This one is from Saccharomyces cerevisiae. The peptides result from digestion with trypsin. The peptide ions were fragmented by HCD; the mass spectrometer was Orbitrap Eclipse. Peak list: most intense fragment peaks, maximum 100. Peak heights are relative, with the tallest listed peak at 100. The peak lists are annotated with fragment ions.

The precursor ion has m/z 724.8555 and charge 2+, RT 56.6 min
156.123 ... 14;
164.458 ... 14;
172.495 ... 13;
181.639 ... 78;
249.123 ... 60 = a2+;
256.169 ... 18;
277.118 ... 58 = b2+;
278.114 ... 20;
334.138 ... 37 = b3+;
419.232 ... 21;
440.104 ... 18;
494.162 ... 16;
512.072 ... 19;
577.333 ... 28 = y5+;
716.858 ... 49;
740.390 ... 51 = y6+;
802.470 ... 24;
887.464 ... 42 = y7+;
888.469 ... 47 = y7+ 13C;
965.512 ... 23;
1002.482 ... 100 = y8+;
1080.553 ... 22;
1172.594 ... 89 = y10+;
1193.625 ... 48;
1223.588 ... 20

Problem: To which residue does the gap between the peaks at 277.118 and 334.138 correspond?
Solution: The distance between the peaks is 57.020, which fits the residue mass of glycine (G), 57.021.

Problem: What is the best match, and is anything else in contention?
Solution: FEGIDFYTSITR
Est. probability: 0.99

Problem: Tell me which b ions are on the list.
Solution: b2 and b3.

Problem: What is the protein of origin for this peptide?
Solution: Heat shock protein SSA1 (SSA1, P10591), residues 285 to 296 (shared; other genes: 2).

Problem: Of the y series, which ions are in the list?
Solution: y5, y6, y7, y8 and y10.